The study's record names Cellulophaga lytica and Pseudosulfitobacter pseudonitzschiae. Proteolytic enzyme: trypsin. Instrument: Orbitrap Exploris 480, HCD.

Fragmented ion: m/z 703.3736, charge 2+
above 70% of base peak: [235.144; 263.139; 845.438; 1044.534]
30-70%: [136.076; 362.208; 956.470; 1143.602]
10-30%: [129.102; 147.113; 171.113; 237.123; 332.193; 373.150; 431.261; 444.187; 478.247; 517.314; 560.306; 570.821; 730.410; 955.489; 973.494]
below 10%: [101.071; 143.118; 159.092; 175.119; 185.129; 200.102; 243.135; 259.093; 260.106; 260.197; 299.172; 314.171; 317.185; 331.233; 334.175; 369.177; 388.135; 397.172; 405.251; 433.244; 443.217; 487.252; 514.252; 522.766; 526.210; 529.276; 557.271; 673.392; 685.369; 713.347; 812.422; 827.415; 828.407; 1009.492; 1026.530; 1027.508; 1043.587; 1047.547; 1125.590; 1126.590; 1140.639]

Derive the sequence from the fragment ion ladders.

The 2+ precursor at m/z 703.3736 corresponds to a neutral mass of 1404.733 Da.

The y series goes from the C-terminus, and its starting value is water plus a proton (19.018):
y1 147.113: +128.095 = K
y3 332.193: +185.080 = tentatively A + N, or G + Q, order unknown
y4 431.261: +99.068 = V
y5 560.306: +129.045 = E
y6 673.392: +113.086 = L/I
y7 730.410: +57.018 = G
y8 845.438: +115.028 = maybe D
y9 973.494: +128.056 = Q
y10 1044.534: +71.040 = A
y11 1143.602: +99.068 = V
MH+ exceeds the last y ion by 262.14, corresponding to tentatively V + Y, order unknown

b series from the N-terminal end, starting value H+ (1.007):
b2 263.139: +262.132 = tentatively V + Y, order unknown
b3 362.208: +99.069 = V
b4 433.244: +71.036 = A

Partial sequence: {262.132}VAQ{115.028}GLEV{185.080}K. Leu and Ile weigh the same, so both are written L.

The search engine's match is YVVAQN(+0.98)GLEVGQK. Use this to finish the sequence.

262.132 Da is YV, whose residues add up to 262.132.
115.028 Da is N(+0.98), whose residues add up to 115.027.
185.080 Da is GQ, whose residues add up to 185.080.
The whole peptide comes to 1404.725 Da, against 1404.733 measured.

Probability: 99%
Labelled peaks:
a2 235.144
b2 263.139
y8 845.438
y10 1044.534
y11 1143.602
immonium Y 136.076
y9-NH3 956.470
b3 362.208
y7 730.410
y9 973.494
y3 332.193
y4 431.261
y9-H2O 2+ 478.247
y1 147.113
y1-H2O 129.102
y5 560.306
y9-H2O 955.489
int(VA) 171.113
b4 433.244
immonium Q 101.071
y9 2+ 487.252
int(VA-CO) 143.118
y10 2+ 522.766
y6 673.392
y10-NH3 2+ 514.252
int(VAQ) 299.172
int(AQ) 200.102
y10-H2O 1026.530
y10-NH3 1027.508
y8-NH3 828.407
y11-H2O M+1 1126.590
y11-H2O 1125.590
int(LE) 243.135
a4 405.251